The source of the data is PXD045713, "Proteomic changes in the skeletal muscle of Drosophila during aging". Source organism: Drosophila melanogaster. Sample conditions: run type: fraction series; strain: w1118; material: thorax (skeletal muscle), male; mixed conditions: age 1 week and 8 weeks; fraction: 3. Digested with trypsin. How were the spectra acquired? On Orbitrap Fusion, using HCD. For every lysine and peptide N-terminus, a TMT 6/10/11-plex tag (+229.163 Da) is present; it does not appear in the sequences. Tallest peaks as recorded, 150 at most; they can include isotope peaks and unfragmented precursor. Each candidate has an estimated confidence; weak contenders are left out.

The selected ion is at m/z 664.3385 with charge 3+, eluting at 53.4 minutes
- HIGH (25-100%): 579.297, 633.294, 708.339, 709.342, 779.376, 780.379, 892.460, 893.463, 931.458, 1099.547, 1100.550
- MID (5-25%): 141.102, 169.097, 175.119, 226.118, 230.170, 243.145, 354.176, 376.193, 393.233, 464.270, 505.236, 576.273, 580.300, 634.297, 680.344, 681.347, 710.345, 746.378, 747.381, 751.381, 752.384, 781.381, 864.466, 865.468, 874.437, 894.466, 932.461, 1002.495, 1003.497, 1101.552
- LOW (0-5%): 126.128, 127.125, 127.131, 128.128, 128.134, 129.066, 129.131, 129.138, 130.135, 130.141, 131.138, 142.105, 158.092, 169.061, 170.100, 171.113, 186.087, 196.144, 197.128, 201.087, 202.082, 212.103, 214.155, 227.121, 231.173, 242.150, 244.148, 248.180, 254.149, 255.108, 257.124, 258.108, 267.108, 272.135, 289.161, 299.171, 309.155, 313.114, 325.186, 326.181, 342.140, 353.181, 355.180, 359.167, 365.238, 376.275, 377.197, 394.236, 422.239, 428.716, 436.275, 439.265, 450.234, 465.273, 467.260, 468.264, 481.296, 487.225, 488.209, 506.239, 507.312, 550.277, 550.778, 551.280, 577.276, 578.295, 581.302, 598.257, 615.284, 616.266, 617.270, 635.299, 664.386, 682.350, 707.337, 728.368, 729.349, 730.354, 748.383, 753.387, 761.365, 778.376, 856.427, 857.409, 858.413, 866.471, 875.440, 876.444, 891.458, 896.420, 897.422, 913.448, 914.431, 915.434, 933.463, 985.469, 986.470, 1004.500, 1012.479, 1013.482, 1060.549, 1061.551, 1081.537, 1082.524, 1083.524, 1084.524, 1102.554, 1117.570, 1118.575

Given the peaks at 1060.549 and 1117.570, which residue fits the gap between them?
Observed 57.021, residue mass 57.021, matched to glycine (G).

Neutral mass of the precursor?
Using (m/z − 1.00728) × 3, the mass is 1989.994 Da.

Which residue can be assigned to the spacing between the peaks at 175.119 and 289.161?
Between the peaks lies a gap of 114.042, matching asparagine (N), for which the residue mass is 114.043.

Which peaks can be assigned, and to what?
126.13 reporter ion, 127.13 reporter ion, 127.13 reporter ion, 128.13 reporter ion, 128.13 reporter ion, 129.07 internal AG, 129.13 reporter ion, 129.14 reporter ion, 130.14 reporter ion, 130.14 reporter ion, 131.14 reporter ion, 141.10 internal PA-CO, 142.11 internal PA-CO M+1, 158.09 y(1)-NH3, 169.10 internal PA, 170.10 internal PA M+1, 171.11 internal LG, 175.12 y(1), 186.09 internal GQ, 201.09 internal EA, 202.08 internal SN, 214.16 internal QL-CO, 226.12 internal PAG, 227.12 internal PAG M+1, 230.17 tag ion, 231.17 tag ion M+1, 242.15 internal QL, 257.12 internal AGQ, 258.11 internal GAE, 272.14 y(2)-NH3, 289.16 y(2), 299.17 internal GQL, 354.18 internal PAGQ, 355.18 internal PAGQ M+1, 359.17 y(3)-NH3, 365.24 a(1), 376.19 y(3), 377.20 y(3) M+1, 393.23 b(1), 394.24 b(1) M+1, 428.72 y(8)-H2O++, 436.28 a(2), 464.27 b(2), 465.27 b(2) M+1, 467.26 internal PAGQL, 468.26 internal PAGQL M+1, 487.23 y(4)-H2O, 488.21 y(4)-NH3, 505.24 y(4), 506.24 y(4) M+1, 550.28 y(11)++, 550.78 y(11)++ M+1, 551.28 y(11)++ M+2, 576.27 y(5), 577.28 y(5) M+1, 579.30 b(3), 580.30 b(3) M+1, 581.30 b(3) M+2, 615.28 y(6)-H2O, 616.27 y(6)-NH3, 617.27 y(6)-NH3 M+1, 633.29 y(6), 634.30 y(6) M+1, 635.30 y(6) M+2, 680.34 a(4), 681.35 a(4) M+1, 682.35 a(4) M+2, 708.34 b(4), 709.34 b(4) M+1, 710.35 b(4) M+2, 728.37 y(7)-H2O, 729.35 y(7)-NH3, 730.35 y(7)-NH3 M+1, 746.38 y(7), 747.38 y(7) M+1, 748.38 y(7) M+2, 751.38 a(5), 752.38 a(5) M+1, 753.39 a(5) M+2, 761.37 b(5)-H2O, 779.38 b(5), 780.38 b(5) M+1, 781.38 b(5) M+2, 856.43 y(8)-H2O, 857.41 y(8)-NH3, 858.41 y(8)-NH3 M+1, 864.47 a(6), 865.47 a(6) M+1, 866.47 a(6) M+2, 874.44 y(8), 875.44 y(8) M+1, 876.44 y(8) M+2, 892.46 b(6), 893.46 b(6) M+1, 894.47 b(6) M+2, 913.45 y(9)-H2O, 914.43 y(9)-NH3, 915.43 y(9)-NH3 M+1, 931.46 y(9), 932.46 y(9) M+1, 933.46 y(9) M+2, 985.47 y(10)-NH3, 986.47 y(10)-NH3 M+1, 1002.50 y(10), 1003.50 y(10) M+1, 1004.50 y(10) M+2, 1060.55 b(8), 1061.55 b(8) M+1, 1081.54 y(11)-H2O, 1082.52 y(11)-NH3, 1083.52 y(11)-NH3 M+1, 1084.52 y(11)-NH3 M+2, 1099.55 y(11), 1100.55 y(11) M+1, 1101.55 y(11) M+2, 1102.55 y(11) M+3, 1117.57 b(9), 1118.58 b(9) M+1

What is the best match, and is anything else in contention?
YADEALPAGQLGAESNR
P(correct): 0.99

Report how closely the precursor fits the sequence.
Error in ppm: -1.1 (calculated m/z 664.3392).

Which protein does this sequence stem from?
Alpha-mannosidase (LManII, Q8IPB7), residues 1008 to 1024.

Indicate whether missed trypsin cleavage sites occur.
The peptide contains none.